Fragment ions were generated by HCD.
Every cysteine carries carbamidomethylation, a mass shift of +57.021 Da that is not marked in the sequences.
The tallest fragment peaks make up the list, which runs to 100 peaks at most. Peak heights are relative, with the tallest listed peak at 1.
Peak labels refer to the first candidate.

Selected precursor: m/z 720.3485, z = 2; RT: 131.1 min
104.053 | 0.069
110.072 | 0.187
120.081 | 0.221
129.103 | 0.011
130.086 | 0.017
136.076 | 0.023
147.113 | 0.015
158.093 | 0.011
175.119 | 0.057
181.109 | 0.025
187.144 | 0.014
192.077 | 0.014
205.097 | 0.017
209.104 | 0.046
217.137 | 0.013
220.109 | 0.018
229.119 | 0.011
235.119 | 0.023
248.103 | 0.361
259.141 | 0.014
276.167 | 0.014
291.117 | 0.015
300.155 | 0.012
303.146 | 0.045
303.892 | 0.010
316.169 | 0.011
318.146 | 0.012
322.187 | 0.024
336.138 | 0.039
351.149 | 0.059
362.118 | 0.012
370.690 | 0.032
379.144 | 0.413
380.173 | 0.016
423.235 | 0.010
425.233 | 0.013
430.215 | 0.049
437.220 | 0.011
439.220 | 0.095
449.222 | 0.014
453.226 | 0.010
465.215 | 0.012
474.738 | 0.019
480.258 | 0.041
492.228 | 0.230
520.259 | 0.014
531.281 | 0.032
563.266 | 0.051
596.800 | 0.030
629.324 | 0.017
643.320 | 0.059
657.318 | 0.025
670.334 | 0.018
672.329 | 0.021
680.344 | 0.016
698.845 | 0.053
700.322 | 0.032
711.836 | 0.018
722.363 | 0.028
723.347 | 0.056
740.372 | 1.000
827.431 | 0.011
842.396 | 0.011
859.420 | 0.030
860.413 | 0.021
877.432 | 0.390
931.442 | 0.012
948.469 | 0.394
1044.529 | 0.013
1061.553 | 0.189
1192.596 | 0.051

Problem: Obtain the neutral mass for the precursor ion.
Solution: It is 1438.682 Da, since (m/z − 1.00728) × 2 gives that value.

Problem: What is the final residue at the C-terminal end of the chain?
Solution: Arginine, i.e. R.

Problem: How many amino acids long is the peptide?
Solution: The peptide is 12 residues long.

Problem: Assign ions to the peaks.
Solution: 104.05 = immonium M; 110.07 = immonium H; 120.08 = immonium F; 136.08 = immonium Y; 158.09 = y1-NH3; 175.12 = y1; 181.11 = int AH-CO; 205.10 = int GF; 209.10 = int AH; 220.11 = a2; 235.12 = int HP; 248.10 = b2; 259.14 = y2-NH3; 276.17 = y2; 316.17 = int MLA; 318.15 = int PYG; 322.19 = int LAH; 351.15 = a3; 370.69 = y6++; 379.14 = b3; 423.24 = y3; 430.22 = y7-H2O++; 439.22 = y7++; 453.23 = int MLAH; 465.22 = int PYGF; 474.74 = y8++; 480.26 = y4; 492.23 = b4; 531.28 = y9++; 563.27 = b5; 596.80 = y10++; 643.32 = y5; 670.33 = y11++; 672.33 = a6; 700.32 = b6; 711.84 = p-NH3++; 722.36 = y6-H2O; 723.35 = y6-NH3; 740.37 = y6; 859.42 = y7-H2O; 860.41 = y7-NH3; 877.43 = y7; 931.44 = y8-NH3; 948.47 = y8; 1044.53 = y9-NH3; 1061.55 = y9; 1192.60 = y10

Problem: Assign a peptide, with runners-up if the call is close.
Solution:
- (carb)-GFMLAHPYGFTR: almost certain

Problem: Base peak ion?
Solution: The annotation at m/z 740.372 is y6, which stands for the last 6 residues (PYGFTR), charge 1+.

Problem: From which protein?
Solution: Pancreatic alpha-amylase (AMY2A, P04746), residues 341 to 352 (shared; other genes: 4).